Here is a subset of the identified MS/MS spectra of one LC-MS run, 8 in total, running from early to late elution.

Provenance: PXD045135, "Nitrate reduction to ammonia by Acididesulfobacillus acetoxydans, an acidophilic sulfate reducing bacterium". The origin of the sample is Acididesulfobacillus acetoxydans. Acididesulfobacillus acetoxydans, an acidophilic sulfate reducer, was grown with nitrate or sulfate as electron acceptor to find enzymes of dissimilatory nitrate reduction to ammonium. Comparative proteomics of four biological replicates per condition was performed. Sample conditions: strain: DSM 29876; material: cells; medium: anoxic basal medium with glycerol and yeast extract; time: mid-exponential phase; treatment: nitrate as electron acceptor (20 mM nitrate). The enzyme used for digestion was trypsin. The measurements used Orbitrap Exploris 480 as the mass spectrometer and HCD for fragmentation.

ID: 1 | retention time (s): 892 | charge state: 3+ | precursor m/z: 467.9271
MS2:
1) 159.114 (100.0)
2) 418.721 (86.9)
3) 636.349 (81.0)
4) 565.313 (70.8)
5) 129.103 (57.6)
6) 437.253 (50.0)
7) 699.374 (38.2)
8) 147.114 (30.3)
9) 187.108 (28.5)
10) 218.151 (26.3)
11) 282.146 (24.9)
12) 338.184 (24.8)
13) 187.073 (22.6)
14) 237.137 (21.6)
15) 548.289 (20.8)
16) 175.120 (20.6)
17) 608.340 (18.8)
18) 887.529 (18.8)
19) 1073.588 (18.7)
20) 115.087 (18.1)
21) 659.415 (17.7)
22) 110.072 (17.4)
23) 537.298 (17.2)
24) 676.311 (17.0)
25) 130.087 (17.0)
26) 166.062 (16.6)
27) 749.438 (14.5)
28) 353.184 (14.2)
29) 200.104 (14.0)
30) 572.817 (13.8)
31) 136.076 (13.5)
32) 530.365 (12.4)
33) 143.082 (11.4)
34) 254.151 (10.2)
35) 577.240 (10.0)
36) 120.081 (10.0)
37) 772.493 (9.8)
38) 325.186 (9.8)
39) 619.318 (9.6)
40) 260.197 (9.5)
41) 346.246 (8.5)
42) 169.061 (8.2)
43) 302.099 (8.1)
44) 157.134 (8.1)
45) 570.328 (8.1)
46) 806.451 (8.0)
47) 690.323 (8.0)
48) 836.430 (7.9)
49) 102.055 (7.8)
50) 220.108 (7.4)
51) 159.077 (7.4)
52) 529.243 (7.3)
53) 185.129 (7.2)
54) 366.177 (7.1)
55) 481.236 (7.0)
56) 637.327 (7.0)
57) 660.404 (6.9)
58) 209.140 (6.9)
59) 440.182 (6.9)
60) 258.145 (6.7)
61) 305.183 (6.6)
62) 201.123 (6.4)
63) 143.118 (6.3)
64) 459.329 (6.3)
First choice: SVAAGEDLEAIKAK
Chance of being right: 99%
Alternatives: nothing close
Calculated monoisotopic mass: 1400.7511 Da
Source protein: Chaperone protein DnaK (dnaK, A0A8S0WDN3)
Taxon: Acididesulfobacillus acetoxydans
Peak labels: 159.114 [a2], 129.103 [y1-18], 147.114 [y1], 187.108 [b2], 218.151 [y2], 608.340 [y12(2+)], 887.529 [y8], 1073.588 [y10], 659.415 [y6], 537.298 [y10(2+)], 130.087 [y1-17], 200.104 [int AAG], 572.817 [y11(2+)], 530.365 [y5], 772.493 [y7], 346.246 [y3], 302.099 [int GED], 102.055 [E immonium], 258.145 [b3], 201.123 [y2-17], 459.329 [y4]
Apparently also in the isolation window: VHEYFLK, charge 2, m/z 468.26; its peaks: 237.137 [b2], 260.197 [y2], 366.177 [b3], 529.243 [b4], 570.328 [y4], 676.311 [b5], 699.374 [y5], 836.430 [y6]

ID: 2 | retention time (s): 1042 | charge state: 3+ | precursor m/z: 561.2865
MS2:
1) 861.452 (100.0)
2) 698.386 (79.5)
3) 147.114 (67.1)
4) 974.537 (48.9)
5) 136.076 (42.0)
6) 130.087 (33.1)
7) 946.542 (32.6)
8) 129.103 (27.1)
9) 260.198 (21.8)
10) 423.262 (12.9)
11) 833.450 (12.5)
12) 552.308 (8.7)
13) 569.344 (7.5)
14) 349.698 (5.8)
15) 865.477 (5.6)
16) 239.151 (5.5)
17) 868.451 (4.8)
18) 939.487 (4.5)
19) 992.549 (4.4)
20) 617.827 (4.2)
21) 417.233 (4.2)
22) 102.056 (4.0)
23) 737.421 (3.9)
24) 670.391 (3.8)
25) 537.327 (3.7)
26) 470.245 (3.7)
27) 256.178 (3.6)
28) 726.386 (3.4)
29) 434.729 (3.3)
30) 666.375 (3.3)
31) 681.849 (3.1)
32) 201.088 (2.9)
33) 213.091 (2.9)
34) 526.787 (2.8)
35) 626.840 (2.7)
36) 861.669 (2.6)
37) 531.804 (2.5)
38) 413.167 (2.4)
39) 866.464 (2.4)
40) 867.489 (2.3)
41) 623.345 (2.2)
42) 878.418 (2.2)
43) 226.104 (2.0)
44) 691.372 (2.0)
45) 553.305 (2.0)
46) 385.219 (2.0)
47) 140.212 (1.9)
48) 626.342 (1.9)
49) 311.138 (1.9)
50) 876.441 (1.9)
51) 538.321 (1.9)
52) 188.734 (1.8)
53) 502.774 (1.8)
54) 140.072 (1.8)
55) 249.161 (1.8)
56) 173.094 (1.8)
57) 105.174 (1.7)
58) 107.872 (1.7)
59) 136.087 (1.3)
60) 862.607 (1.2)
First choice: ETAEQALAMAEHKPR
Chance of being right: 90%
Alternatives: nothing close
Calculated monoisotopic mass: 1680.8254 Da
Source protein: AMP-dependent synthetase/ligase (DEACI_2642, A0A8S0W8Q8)
Taxon: Acididesulfobacillus acetoxydans
Peak labels: 868.451 [y7], 939.487 [y8], 617.827 [y11-17(2+)], 102.056 [a1], 737.421 [y6], 537.327 [y4], 470.245 [y8(2+)], 726.386 [y13(2+)], 434.729 [y7(2+)], 666.375 [y5], 681.849 [y12-18(2+)], 213.091 [b2-18], 526.787 [y9(2+)], 626.840 [y11(2+) M+1], 413.167 [b4-18], 553.305 [y10-18(2+)], 626.342 [y11(2+)]
Apparently also in the isolation window: VRELAEYIK, charge 2, m/z 560.82; its peaks: 147.114 [y1], 256.178 [b2], 260.198 [y2], 385.219 [b3], 423.262 [y3], 552.308 [y4], 569.344 [b5], 623.345 [y5], 698.386 [b6], 861.452 [b7], 974.537 [b8]

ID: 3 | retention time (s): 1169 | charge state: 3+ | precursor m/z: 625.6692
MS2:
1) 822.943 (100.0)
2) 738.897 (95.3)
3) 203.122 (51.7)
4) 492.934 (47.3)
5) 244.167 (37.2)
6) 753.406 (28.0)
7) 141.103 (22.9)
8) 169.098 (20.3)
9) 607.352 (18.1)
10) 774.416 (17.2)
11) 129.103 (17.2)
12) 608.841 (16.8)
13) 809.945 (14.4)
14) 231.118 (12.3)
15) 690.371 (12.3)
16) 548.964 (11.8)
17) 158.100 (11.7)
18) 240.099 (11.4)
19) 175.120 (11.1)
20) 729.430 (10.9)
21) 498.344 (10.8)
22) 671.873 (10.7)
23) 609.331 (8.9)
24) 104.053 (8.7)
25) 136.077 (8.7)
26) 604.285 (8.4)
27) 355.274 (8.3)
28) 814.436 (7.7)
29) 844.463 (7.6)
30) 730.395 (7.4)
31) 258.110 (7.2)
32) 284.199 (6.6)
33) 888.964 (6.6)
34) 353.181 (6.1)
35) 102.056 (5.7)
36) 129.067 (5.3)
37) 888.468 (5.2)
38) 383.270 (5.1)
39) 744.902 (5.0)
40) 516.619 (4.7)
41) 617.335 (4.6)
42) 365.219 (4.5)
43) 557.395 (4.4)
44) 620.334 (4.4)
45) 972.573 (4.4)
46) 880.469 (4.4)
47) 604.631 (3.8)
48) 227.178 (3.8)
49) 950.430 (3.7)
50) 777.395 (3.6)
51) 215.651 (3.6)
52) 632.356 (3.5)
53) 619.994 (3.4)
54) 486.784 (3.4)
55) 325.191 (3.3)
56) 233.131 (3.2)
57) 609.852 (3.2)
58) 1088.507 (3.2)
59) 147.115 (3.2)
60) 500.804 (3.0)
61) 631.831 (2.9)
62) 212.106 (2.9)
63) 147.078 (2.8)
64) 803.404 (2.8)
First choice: MVPAPYSEAKEDLIRR
Chance of being right: 99%
Alternatives: nothing close
Calculated monoisotopic mass: 1873.9720 Da
Source protein: Metal-sensitive transcriptional repressor (DEACI_2380, A0A8S0VX91)
Taxon: Acididesulfobacillus acetoxydans
Peak labels: 822.943 [y14(2+)], 738.897 [y12(2+)], 203.122 [a2], 141.103 [int PA-28], 169.098 [int PA], 774.416 [y13(2+)], 608.841 [y10(2+)], 231.118 [b2], 690.371 [y11(2+)], 548.964 [y14(3+)], 175.120 [y1], 104.053 [M immonium], 136.077 [Y immonium], 814.436 [y14-17(2+)], 102.056 [E immonium], 365.219 [int VPAP], 557.395 [y4], 620.334 [precursor-17(3+) M+1], 227.178 [int LI], 619.994 [precursor-17(3+)], 500.804 [y8(2+)]

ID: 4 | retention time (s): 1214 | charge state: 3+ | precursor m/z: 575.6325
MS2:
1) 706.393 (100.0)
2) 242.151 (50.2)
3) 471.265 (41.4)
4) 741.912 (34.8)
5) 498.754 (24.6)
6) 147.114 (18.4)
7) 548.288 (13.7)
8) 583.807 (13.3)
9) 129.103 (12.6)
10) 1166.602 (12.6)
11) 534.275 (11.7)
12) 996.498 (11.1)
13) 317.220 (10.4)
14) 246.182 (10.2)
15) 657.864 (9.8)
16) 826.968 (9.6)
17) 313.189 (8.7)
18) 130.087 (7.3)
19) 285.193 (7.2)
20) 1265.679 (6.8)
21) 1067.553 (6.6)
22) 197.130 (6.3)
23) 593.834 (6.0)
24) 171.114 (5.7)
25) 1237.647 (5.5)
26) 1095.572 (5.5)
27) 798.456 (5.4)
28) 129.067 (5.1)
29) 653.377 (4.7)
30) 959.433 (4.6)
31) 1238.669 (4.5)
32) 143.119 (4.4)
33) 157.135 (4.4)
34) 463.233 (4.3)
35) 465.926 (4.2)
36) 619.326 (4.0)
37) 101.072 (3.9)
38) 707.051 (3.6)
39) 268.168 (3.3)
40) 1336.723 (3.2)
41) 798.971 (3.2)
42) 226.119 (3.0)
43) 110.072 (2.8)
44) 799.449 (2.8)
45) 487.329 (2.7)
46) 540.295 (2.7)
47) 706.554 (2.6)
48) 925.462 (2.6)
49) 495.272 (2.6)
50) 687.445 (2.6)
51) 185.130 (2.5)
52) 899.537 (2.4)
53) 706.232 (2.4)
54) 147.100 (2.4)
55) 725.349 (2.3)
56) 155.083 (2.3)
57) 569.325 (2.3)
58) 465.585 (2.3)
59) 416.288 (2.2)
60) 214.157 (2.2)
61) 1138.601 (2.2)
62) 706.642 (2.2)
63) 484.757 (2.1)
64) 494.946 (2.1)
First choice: GYHSTGLDQILAQGHK
Chance of being right: 90%
Alternatives: nothing close
Calculated monoisotopic mass: 1723.8642 Da
Source protein: Cytochrome-c3 hydrogenase, gamma subunit (DEACI_2508, A0A8S0WPS0)
Taxon: Acididesulfobacillus acetoxydans
Peak labels: 147.114 [y1], 129.103 [y1-18], 130.087 [y1-17], 653.377 [y6], 959.433 [b9], 101.072 [Q immonium], 110.072 [H immonium], 540.295 [y5]
Apparently also in the isolation window: AGLAPQMRPDTVAVAVK, charge 3, m/z 575.33; its peaks: 129.067 [b2], 242.151 [b3], 246.182 [y2], 313.189 [b4], 317.220 [y3], 416.288 [y4], 687.445 [y7]

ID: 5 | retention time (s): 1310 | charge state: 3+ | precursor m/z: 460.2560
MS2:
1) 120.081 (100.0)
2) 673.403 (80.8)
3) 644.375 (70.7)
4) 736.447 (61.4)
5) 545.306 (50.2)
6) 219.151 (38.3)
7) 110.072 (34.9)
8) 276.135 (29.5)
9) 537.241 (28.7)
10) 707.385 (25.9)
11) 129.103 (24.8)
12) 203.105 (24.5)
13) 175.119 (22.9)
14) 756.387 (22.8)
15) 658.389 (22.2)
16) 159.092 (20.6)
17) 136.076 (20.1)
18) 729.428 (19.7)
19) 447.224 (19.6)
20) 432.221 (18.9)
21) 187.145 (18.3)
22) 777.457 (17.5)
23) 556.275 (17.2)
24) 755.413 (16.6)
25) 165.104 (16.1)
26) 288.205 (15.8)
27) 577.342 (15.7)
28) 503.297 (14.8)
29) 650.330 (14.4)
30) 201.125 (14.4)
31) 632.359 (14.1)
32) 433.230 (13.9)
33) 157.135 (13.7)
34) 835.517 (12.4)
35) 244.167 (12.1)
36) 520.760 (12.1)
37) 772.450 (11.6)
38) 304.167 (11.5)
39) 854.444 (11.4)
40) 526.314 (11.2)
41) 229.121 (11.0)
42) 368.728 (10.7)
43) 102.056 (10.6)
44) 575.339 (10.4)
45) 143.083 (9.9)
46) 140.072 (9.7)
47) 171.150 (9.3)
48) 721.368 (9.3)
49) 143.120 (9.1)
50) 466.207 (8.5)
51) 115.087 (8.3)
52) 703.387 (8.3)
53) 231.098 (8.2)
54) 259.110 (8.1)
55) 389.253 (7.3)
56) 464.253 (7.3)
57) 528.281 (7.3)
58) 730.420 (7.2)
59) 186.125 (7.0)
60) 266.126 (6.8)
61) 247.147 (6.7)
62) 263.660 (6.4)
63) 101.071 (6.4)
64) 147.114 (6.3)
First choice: HQEAAIALLQER
Chance of being right: 99%
Alternatives: nothing close
Calculated monoisotopic mass: 1377.7365 Da
Source protein: Uncharacterized protein (DEACI_1926, A0A8S0WFQ9)
Taxon: Acididesulfobacillus acetoxydans
Peak labels: 545.306 [y4], 110.072 [H immonium], 537.241 [b5], 175.119 [y1], 658.389 [y5], 729.428 [y6], 432.221 [y3], 650.330 [b6], 304.167 [y2], 102.056 [E immonium], 721.368 [b7], 466.207 [b4], 528.281 [y4-17], 266.126 [b2], 101.071 [Q immonium]

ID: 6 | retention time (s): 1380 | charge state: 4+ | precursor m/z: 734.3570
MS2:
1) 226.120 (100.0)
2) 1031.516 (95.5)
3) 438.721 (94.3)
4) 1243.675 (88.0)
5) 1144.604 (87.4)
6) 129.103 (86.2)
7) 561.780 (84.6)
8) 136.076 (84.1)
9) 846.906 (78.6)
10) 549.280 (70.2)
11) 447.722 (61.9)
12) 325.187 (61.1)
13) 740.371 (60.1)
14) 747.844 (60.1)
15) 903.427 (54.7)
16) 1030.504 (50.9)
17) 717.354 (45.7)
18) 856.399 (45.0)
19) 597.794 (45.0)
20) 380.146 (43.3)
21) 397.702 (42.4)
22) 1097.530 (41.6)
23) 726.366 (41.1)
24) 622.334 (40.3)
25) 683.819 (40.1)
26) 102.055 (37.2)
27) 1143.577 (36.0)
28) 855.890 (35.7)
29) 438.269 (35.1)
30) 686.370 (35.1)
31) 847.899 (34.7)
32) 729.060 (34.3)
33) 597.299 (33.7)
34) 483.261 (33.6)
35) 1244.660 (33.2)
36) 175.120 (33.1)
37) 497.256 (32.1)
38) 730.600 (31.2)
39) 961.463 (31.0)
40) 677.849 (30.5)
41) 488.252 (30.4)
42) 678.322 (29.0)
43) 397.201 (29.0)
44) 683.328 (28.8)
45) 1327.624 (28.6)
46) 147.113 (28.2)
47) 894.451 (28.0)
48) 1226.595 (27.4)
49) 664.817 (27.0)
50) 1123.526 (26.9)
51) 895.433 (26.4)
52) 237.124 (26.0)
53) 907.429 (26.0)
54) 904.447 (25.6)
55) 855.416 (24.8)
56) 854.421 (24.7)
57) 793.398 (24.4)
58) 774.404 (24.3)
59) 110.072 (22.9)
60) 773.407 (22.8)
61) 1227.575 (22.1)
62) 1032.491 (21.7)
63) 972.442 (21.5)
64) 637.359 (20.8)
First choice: LRVHDGDTVEAGDELTEGSVNPHDMLK
Chance of being right: 99%
Alternatives: nothing close
Calculated monoisotopic mass: 2933.3825 Da
Source protein: DNA-directed RNA polymerase subunit beta' (rpoC, A0A8S0WLQ8)
Taxon: Acididesulfobacillus acetoxydans
Peak labels: 438.721 [b8-18(2+)], 129.103 [y1-18], 561.780 [b10(2+)], 549.280 [y10(2+)], 447.722 [b8(2+)], 740.371 [y6], 747.844 [b14(2+)], 1097.530 [y10], 102.055 [E immonium], 597.299 [b11(2+)], 497.256 [b9(2+)], 488.252 [y4-18], 397.201 [b7(2+)], 683.328 [b13(2+)], 1327.624 [y12], 147.113 [y1], 894.451 [b8], 1226.595 [y11], 854.421 [y7], 793.398 [b7], 110.072 [H immonium], 1032.491 [b20-17(2+)]

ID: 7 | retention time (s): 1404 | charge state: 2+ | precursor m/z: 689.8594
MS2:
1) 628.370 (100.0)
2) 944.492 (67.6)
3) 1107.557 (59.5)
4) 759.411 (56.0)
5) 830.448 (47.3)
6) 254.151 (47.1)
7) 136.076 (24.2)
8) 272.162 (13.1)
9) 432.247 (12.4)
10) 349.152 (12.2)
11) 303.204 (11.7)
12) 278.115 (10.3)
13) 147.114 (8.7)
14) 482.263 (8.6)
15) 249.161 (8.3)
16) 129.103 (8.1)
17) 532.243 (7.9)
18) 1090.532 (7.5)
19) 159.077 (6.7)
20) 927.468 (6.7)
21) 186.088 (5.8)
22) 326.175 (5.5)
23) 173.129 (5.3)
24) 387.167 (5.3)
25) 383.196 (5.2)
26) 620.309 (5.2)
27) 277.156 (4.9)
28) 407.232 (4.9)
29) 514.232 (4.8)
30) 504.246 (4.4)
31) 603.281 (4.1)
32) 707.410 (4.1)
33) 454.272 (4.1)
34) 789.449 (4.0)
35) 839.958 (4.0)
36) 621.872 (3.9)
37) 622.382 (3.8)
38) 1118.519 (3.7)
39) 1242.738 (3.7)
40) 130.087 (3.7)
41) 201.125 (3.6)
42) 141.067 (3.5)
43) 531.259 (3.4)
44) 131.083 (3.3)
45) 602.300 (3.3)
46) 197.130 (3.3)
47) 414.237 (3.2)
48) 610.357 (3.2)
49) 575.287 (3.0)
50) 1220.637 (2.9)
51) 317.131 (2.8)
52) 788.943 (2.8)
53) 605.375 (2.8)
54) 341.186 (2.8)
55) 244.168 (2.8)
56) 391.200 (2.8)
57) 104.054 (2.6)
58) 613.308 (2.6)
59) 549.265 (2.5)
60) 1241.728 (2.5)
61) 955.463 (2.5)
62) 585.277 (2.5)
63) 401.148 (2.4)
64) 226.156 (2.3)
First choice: ASIYNAMPVEGVK
Chance of being right: 99%
Alternatives: nothing close
Calculated monoisotopic mass: 1377.6962 Da
Source protein: Phosphoserine aminotransferase (serC, A0A8S0XUR1)
Taxon: Acididesulfobacillus acetoxydans
Peak labels: 628.370 [y6], 944.492 [y9], 1107.557 [y10], 759.411 [y7], 830.448 [y8], 254.151 [b3-18], 136.076 [Y immonium], 272.162 [b3], 432.247 [y4], 349.152 [int YNA], 303.204 [y3], 278.115 [int YN], 147.114 [y1], 482.263 [int PVEGV], 249.161 [int IY-28], 129.103 [y1-18], 532.243 [b5-17], 1090.532 [y10-17], 159.077 [b2], 927.468 [y9-17], 186.088 [int NA], 326.175 [int PVE], 173.129 [int SI-28], 383.196 [int PVEG], 620.309 [b6], 277.156 [int IY], 603.281 [b6-17], 130.087 [y1-17], 201.125 [int SI], 141.067 [b2-18], 531.259 [b5-18], 131.083 [a2], 602.300 [b6-18], 197.130 [int PV], 414.237 [y4-18], 610.357 [y6-18], 1220.637 [y11], 317.131 [int NAM], 244.168 [a3], 391.200 [int IYN], 104.054 [M immonium], 549.265 [b5]

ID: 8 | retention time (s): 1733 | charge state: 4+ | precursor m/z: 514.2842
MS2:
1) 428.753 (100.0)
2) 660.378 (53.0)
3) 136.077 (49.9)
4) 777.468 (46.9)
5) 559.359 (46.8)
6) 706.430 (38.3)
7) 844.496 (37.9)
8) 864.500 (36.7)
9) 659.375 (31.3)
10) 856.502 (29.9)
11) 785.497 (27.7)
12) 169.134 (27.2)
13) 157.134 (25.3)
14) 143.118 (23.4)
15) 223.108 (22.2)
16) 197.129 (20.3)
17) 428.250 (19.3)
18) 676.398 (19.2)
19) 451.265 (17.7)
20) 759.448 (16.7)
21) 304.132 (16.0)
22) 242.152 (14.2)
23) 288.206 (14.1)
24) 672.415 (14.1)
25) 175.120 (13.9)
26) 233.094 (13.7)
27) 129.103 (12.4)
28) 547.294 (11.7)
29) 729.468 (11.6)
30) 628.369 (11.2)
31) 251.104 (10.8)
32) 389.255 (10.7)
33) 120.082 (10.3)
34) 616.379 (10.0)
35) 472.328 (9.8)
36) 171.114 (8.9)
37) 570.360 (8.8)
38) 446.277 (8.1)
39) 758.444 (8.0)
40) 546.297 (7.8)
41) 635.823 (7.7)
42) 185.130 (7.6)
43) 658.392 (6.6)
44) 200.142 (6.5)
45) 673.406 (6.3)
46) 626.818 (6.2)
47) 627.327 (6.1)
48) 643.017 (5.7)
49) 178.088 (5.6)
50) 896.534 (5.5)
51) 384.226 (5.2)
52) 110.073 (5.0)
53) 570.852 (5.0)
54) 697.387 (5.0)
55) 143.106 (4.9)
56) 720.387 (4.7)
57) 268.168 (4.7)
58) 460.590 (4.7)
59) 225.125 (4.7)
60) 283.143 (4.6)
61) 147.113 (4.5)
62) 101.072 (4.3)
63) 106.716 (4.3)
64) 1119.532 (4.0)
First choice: LGSDGKLHDIFSPANLTIR
Chance of being right: 90%
Alternatives: nothing close
Calculated monoisotopic mass: 2053.0956 Da
Source protein: Cupredoxin (DEACI_1112, A0A8S0W7A7)
Taxon: Acididesulfobacillus acetoxydans
Peak labels: 143.118 [a2], 288.206 [y2], 175.120 [y1], 389.255 [y3], 120.082 [F immonium], 616.379 [y5], 171.114 [b2], 635.823 [b12(2+)], 626.818 [b12-18(2+)], 627.327 [b18(3+)], 384.226 [y7-17(2+)], 110.073 [H immonium]
Apparently also in the isolation window: YSAFSAILR, charge 2, m/z 514.29; its peaks: 251.104 [b2], 472.328 [y4], 559.359 [y5], 706.430 [y6], 777.468 [y7], 864.500 [y8]